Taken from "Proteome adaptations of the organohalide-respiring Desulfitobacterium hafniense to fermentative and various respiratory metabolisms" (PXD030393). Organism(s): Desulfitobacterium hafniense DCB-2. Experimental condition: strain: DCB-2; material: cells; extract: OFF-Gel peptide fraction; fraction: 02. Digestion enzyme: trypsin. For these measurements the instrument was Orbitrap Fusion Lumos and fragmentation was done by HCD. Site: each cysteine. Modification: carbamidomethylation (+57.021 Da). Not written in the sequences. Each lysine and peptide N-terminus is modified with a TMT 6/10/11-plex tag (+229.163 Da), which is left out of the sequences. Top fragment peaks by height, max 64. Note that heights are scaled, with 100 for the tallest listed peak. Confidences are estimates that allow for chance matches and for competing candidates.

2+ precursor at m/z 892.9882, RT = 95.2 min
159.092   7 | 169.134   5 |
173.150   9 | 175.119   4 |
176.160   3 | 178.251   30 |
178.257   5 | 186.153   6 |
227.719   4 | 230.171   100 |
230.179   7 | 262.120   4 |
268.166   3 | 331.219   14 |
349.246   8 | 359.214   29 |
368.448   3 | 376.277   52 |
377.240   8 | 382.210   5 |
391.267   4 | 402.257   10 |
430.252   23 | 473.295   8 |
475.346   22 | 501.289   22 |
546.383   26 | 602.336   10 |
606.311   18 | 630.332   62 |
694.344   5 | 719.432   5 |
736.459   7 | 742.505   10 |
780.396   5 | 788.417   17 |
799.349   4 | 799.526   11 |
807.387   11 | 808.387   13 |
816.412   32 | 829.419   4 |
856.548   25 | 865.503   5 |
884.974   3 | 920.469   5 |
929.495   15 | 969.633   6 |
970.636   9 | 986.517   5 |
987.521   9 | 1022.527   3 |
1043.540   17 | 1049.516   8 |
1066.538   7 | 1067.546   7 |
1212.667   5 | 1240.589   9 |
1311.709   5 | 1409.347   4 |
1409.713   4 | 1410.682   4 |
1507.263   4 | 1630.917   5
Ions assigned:
376.28 → y1
475.35 → y2
546.38 → y3
736.46 → y4
865.50 → y5
377.24 → b1
606.31 → b3
807.39 → b5
920.47 → b6
1049.52 → b7
719.43 → y4-17
349.25 → a1
159.09 → imm(W)
230.17 → tag ion
Suggested sequence: FNDSNLEW[Trp->Kynurenin]AVK
Probability: 0.90
Alternative assignments: -
Modified residues: oxidation to kynurenine on W8
Elemental formula: C75[13C]8H127N17[15N]2O24
Precursor error: +6.0 ppm
Backbone bonds with an ion: 8 of 10
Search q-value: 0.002
Organism: Desulfitobacterium hafniense
Precursor neutral mass: 1783.962 Da
Order not shown by the fragments: N2-D3, S4-N5